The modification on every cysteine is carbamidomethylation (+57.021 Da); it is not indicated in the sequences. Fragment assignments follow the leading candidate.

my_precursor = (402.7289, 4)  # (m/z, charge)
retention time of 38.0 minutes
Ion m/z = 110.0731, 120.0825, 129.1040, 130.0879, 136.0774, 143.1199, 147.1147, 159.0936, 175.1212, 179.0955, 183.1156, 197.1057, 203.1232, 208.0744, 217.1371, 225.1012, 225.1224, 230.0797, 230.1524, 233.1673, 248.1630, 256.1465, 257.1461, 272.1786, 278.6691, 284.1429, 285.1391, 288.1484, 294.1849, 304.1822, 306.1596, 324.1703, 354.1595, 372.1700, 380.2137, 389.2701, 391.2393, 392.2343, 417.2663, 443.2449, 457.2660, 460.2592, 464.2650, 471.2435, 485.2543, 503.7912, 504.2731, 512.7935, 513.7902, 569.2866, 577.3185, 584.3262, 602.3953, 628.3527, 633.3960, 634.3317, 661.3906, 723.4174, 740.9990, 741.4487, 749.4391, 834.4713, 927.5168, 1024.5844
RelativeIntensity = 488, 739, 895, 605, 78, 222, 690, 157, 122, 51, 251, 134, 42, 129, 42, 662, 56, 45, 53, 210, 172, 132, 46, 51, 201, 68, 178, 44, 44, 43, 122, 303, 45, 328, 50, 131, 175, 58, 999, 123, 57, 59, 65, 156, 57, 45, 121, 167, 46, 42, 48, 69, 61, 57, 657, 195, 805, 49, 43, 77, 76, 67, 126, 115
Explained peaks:
mz,ion
110.07,immonium H
120.08,immonium F
129.10,y(1)-H2O
130.09,y(1)-NH3
147.11,y(1)
159.09,immonium W
230.15,y(2)-H2O
248.16,y(2)
306.16,b(3)-H2O
324.17,b(3)
354.16,int SHF-H2O
372.17,int SHF
443.24,a(4)
464.27,y(7) 2+
471.24,b(4)
485.25,int SHFL
503.79,y(8)-H2O 2+
504.27,y(8)-NH3 2+
512.79,y(8) 2+
584.33,b(5)
628.35,y(5)
723.42,y(6)-H2O
741.45,y(6)
927.52,y(7)
1024.58,y(8)
Ranked matches:
#1 VSHFLPWIRSHTK 99%
Modified residues: none
Calculated mass: 1606.8732 Da
Intensity explained: 48%
From protein: Urokinase-type plasminogen activator (PLAU, P00749)
Order not fixed by the main ion series: V1-H3, R9-H11

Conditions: The sample was sourced from Homo sapiens. enzyme=trypsin. The peptide ions were fragmented by HCD.